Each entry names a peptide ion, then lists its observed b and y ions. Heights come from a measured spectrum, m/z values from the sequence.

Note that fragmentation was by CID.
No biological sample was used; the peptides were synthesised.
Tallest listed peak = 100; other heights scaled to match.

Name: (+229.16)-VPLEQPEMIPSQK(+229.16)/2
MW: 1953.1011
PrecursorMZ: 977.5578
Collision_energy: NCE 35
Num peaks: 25
329.239 22 b1
376.276 6 y1
426.291 1 b2
504.334 3 y2
539.375 4 b3
579.823 2 y8++
591.366 3 y3
643.852 14 y9++
668.418 20 b4
688.419 100 y4
796.477 32 b5
801.503 13 y5
813.442 24 y12++
893.529 1 b6
932.544 9 y6
1022.572 7 b7
1061.586 3 y7
1153.612 15 b8
1158.639 64 y8
1266.697 37 b9
1286.698 11 y9
1415.740 5 y10
1450.781 2 b11
1578.840 2 b12
1625.877 62 y12

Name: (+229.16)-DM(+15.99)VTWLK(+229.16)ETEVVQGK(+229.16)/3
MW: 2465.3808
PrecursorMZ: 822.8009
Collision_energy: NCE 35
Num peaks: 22
345.197 80 b1
376.276 40 y1
433.297 40 y2
492.233 40 b2
561.356 40 y3
660.424 40 y4
692.349 20 b4
738.445 40 y9++
739.410 40 b8++
759.493 60 y5
789.934 40 b9++
794.987 100 y10++
854.455 80 b10++
888.027 20 y11++
888.535 40 y6
903.989 60 b11++
938.551 40 y12++
953.523 40 b12++
989.583 40 y7
1017.553 40 b13++
1061.603 20 y14++
1118.625 40 y8

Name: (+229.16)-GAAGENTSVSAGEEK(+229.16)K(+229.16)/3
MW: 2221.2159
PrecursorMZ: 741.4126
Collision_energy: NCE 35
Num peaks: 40
287.192 11 b1
358.229 18 b2
367.270 41 y2++
376.276 51 y1
429.266 28 b3
431.792 52 y3++
486.287 19 b4
496.313 13 y4++
524.824 12 y5++
560.342 35 y6++
603.858 48 y7++
615.330 39 b5
653.393 26 y8++
696.909 35 y9++
729.373 32 b6
733.534 100 y2
747.432 7 y10++
804.454 33 y11++
830.421 20 b7
862.576 21 y3
868.975 4 y12++
897.486 25 y13++
917.453 18 b8
923.981 7 b15++
933.004 9 y14++
968.523 13 y15++
991.619 8 y4
1016.521 30 b9
1048.640 37 y5
1103.553 6 b10
1119.677 11 y6
1174.590 5 b11
1206.709 23 y7
1231.612 5 b12
1305.778 3 y8
1360.654 7 b13
1392.810 2 y9
1489.697 4 b14
1493.858 3 y10
1607.901 1 y11

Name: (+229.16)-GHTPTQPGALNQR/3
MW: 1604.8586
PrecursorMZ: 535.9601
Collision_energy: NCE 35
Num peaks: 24
175.119 1 y1
263.153 2 b3++
303.178 2 y2
311.679 1 b4++
362.203 9 b5++
378.212 58 y7++
417.220 73 y3
424.251 8 b2
426.232 38 b6++
442.241 3 y8++
474.759 3 b7++
503.269 7 b8++
525.298 26 b3
591.815 5 y11++
595.330 2 b10++
601.342 6 y5
652.351 2 b11++
658.363 12 y6
716.381 2 b12++
723.399 8 b5
755.416 100 y7
851.457 20 b6
883.474 4 y8
984.522 1 y9

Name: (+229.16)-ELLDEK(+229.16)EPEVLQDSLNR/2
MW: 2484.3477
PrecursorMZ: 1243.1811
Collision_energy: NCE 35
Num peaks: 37
359.213 2 b1
472.297 11 b2
472.762 2 y8++
489.278 60 y4
585.381 15 b3
604.305 5 y5
700.408 62 b4
732.363 9 y6
771.427 5 b9++
820.961 2 b10++
828.960 29 y12++
829.450 22 b5
845.448 13 y7
877.503 2 b11++
893.481 100 y13++
941.532 4 b12++
944.516 20 y8
950.994 13 y14++
999.046 18 b13++
1007.536 4 y15++
1042.562 2 b14++
1064.078 29 y16++
1099.104 2 b15++
1156.125 13 b16++
1170.611 87 y10
1186.708 22 b6
1299.654 11 y11
1315.751 73 b7
1412.804 5 b8
1541.846 25 b9
1640.915 16 b10
1656.912 25 y12
1753.999 15 b11
1785.954 55 y13
1882.057 4 b12
1900.981 16 y14
1997.084 78 b13

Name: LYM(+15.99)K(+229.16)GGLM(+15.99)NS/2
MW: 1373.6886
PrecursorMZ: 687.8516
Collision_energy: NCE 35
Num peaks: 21
220.093 2 y2
277.155 4 b2
367.128 15 y3
424.190 8 b3
448.249 5 b6++
476.260 5 y7++
480.212 7 y4
504.791 5 b7++
537.234 15 y5
549.778 40 y8++
578.309 74 b8++
594.255 32 y6
631.310 21 y9++
635.330 100 b9++
781.448 34 b4
838.469 12 b5
895.491 12 b6
951.513 23 y7
1008.575 37 b7
1098.548 6 y8
1155.610 7 b8

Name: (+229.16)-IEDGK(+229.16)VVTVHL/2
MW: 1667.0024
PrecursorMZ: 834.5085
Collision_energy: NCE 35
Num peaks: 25
269.161 8 y2
343.254 6 b1
368.229 2 y3
469.277 4 y4
472.297 8 b2
501.305 3 b5++
541.350 1 y8++
550.839 8 b6++
568.345 3 y5
587.324 58 b3
600.374 15 b7++
644.345 1 b4
650.897 45 b8++
667.414 2 y6
700.432 79 b9++
768.961 100 b10++
1001.603 5 b5
1024.672 1 y7
1081.693 42 y8
1100.672 8 b6
1196.720 5 y9
1199.740 13 b7
1300.788 7 b8
1325.763 5 y10
1399.856 17 b9

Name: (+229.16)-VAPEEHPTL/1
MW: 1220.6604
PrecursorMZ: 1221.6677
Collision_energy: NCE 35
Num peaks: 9
400.276 9 b2
596.304 1 y5
626.371 15 b4
755.414 43 b5
822.399 27 y7
892.473 100 b6
893.436 24 y8
989.525 4 b7
1090.573 8 b8

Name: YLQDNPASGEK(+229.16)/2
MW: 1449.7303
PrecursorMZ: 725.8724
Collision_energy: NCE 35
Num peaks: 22
277.155 3 b2
376.276 32 y1
405.213 6 b3
409.234 4 y6++
466.256 3 y7++
505.318 13 y2
520.240 14 b4
523.769 1 y8++
562.340 55 y3
587.799 58 y9++
634.283 35 b5
644.341 8 y10++
649.372 36 y4
720.409 5 y5
802.373 6 b7
817.462 100 y6
889.405 10 b8
931.505 24 y7
946.427 4 b9
1046.532 22 y8
1075.469 15 b10
1174.590 4 y9

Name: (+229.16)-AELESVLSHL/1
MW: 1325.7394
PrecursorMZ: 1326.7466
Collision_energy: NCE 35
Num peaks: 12
430.250 6 b2
543.334 8 b3
655.377 4 y6
672.377 30 b4
759.409 35 b5
784.420 2 y7
858.477 63 b6
897.504 6 y8
971.561 100 b7
1026.547 4 y9
1058.593 82 b8
1195.652 46 b9

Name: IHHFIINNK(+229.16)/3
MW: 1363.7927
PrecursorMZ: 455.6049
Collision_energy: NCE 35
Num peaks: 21
245.663 5 y2++
251.150 7 b2
302.684 42 y3++
324.684 33 b5++
359.226 68 y4++
376.276 51 y1
381.227 100 b6++
388.209 8 b3
415.768 15 y5++
438.248 97 b7++
489.303 9 y6++
490.319 55 y2
495.269 43 b8++
535.278 11 b4
557.832 18 y7++
604.362 67 y3
626.362 7 y8++
648.362 66 b5
717.446 4 y4
761.446 33 b6
875.489 4 b7